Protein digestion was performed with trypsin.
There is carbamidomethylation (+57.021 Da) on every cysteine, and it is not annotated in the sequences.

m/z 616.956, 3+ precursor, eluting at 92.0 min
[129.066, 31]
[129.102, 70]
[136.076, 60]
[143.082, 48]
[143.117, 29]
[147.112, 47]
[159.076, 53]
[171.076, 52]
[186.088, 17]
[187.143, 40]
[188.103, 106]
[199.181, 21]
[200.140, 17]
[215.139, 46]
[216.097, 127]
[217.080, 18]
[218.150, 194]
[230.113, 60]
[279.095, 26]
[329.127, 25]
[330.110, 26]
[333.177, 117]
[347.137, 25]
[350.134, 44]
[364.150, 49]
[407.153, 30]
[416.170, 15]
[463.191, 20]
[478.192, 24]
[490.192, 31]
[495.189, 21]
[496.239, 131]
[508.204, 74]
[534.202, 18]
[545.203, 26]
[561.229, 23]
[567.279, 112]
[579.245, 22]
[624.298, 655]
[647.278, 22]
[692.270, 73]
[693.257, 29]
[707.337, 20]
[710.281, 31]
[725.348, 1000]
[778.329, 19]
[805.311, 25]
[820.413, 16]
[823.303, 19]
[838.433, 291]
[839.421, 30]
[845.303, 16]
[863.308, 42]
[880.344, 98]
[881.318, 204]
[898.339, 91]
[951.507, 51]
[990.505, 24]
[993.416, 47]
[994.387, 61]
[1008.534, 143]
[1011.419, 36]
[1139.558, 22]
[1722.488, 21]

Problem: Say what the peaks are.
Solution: y(1) +K at 147.112, y(2) +A at 218.150, y(3) +D at 333.177, y(4) +Y at 496.239, y(5) +A at 567.279, y(6) +G at 624.298, y(7) +T at 725.348, y(8) +I at 838.433, y(9) +L at 951.507, y(10) +G at 1008.534, y(11) +M at 1139.558, b(2) +NT at 216.097, b(3) +M at 347.137, b(6) +SEF at 710.281, b(8) +MG at 898.339, b(9) +L at 1011.419, y(1)-18 at 129.102, y(2)-18 at 200.140, y(7)-18 at 707.337, y(8)-18 at 820.413, b(3)-18 at 329.127, b(3)-17 at 330.110, b(5)-18 at 545.203, b(6)-18 at 692.270, b(6)-17 at 693.257, b(7)-18 at 823.303, b(8)-17 at 881.318, b(9)-18 at 993.416, b(9)-17 at 994.387, a(2) at 188.103, int GA at 129.066, int TG at 159.076, int IT-28 at 187.143, int IT at 215.139, int SE at 217.080, int TGA at 230.113, int YD at 279.095, int AYD at 350.134, int SEF at 364.150, int GAYD at 407.153, int MSEF at 495.189, imm. Y at 136.076

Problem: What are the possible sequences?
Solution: NTMSEFMGLITGAYDAK
Match probability: 0.99

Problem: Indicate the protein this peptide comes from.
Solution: homogentisate 1,2-dioxygenase (SMACR_00712, A0A8S8ZWT7), residues 353 to 369.